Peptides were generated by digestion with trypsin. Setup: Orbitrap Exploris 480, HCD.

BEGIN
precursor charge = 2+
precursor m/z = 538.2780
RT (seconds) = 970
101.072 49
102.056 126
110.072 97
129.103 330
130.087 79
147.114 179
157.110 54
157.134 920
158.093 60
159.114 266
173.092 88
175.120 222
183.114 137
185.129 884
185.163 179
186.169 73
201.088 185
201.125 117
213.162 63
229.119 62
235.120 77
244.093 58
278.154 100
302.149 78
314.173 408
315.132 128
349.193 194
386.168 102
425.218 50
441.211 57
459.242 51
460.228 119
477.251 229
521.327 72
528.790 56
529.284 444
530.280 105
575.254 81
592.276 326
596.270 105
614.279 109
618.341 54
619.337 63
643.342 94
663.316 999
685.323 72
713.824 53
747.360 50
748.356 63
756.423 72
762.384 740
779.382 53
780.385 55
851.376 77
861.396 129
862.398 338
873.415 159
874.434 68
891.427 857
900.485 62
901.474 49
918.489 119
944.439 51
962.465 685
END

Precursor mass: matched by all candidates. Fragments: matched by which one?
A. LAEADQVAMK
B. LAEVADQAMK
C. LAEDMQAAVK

It is B, LAEVADQAMK. Compare the matched b and y ions: 8 for A, 11 for B and 6 for C.

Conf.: 99%
Fragment annotation: immonium Q at 101.072 | immonium E at 102.056 | y1-18 at 129.103 | y1-17 at 130.087 | y1 at 147.114 | a2 at 157.134 | AE-28 internal at 173.092 | b2 at 185.129 | AE internal at 201.088 | EV-28 internal at 201.125 | EV internal at 229.119 | DQ internal at 244.093 | y2 at 278.154 | b3 at 314.173 | ADQ internal at 315.132 | y3 at 349.193 | ADQA internal at 386.168 | y4-18 at 459.242 | y4-17 at 460.228 | y4 at 477.251 | y5-17 at 575.254 | y5 at 592.276 | y6 at 663.316 | y7 at 762.384 | b8-18 at 780.385 | y8-18 at 873.415 | y8 at 891.427 | y9 at 962.465